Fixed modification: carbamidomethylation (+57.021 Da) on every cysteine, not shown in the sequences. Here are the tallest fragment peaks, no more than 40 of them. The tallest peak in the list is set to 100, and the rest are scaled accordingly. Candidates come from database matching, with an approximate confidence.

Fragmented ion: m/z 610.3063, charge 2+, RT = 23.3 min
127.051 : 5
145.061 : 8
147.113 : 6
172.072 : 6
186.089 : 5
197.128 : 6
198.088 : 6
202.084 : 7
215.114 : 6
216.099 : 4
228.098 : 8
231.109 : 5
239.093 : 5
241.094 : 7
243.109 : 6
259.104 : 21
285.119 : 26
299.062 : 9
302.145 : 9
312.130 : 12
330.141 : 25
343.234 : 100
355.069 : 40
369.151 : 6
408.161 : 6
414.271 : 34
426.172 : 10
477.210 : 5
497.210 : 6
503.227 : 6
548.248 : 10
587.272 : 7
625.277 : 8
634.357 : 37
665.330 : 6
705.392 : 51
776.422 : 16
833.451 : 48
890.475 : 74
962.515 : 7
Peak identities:
ion	m/z
b2-H2O	127.051
b2	145.061
y1	147.113
int. GGG	172.072
int. GGA	186.089
int. PV	197.128
b3	202.084
a4	231.109
b4-H2O	241.094
int. GGGA	243.109
b4	259.104
a5	302.145
b5-H2O	312.130
b5	330.141
y3	343.234
b6-H2O	369.151
y4	414.271
b7-H2O	426.172
b8-H2O	497.210
y6	634.357
y7	705.392
y9	833.451
y10	890.475
Potential peptides:
#1 SGGGAGGAAGYAPVK (prob. 99%)
Formula: C52H82N16O18
Calculated mass: 1218.5993 Da
Mass error: -1.0 ppm
Bonds covered: 10 of 14
Protein's organism: Homo sapiens
Precursor neutral mass: 1218.598 Da

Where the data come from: Sample species: Homo sapiens. Fragmentation by HCD.